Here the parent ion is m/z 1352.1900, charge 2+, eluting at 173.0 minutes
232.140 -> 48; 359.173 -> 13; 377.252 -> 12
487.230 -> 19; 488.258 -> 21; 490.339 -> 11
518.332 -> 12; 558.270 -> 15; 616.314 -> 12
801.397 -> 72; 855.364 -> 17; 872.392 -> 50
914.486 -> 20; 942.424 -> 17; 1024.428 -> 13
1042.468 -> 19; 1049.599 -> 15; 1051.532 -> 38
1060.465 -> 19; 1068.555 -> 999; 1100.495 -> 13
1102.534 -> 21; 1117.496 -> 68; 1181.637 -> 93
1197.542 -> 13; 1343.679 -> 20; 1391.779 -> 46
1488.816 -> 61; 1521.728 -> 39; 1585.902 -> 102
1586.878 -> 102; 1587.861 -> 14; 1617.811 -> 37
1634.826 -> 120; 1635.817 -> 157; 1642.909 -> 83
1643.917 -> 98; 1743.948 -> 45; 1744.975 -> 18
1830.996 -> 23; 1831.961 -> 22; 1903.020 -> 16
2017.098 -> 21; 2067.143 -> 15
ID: APFNQEGQSTGPPPLIPGLGQQGAQGR with an M+1 precursor [0.90]
Chemical formula: C117H184N36O38
Theoretical neutral mass: 2701.3572 Da
Share of listed intensity explained: 87%
Cleavages seen: 14 of 26
Measured neutral mass: 2702.365 Da (M+1 peak)
Stretches of unproven order: A1-Q5, E6-Q8, P14-L15, P17-G18, G20-Q21, G23-Q25, G26-R27
Fragment ions: 232.140 y2, 488.258 y5, 616.314 y6, 801.397 y8, 914.486 y9, 1068.555 y11, 1181.637 y12, 1391.779 y14, 1488.816 y15, 1585.902 y16, 1642.909 y17, 1743.948 y18, 1830.996 y19, 558.270 b5, 872.392 b8, 1060.465 b10, 1117.496 b11, 1521.728 b15, 1634.826 b16, 1051.532 y11-NH3, 855.364 b8-NH3, 1042.468 b10-H2O, 1617.811 b16-NH3, 359.173 internal-PFN, 487.230 internal-PFNQ, 518.332 internal-PPPLI, 1635.817 b16 isotope, 1643.917 y17 isotope

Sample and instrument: Sample organism: Homo sapiens. Sample details: strain: HEK293T; material: cells; method: Q Exactive, data-dependent MS/MS. The peptides result from digestion with trypsin. Tandem mass spectra were obtained by HCD.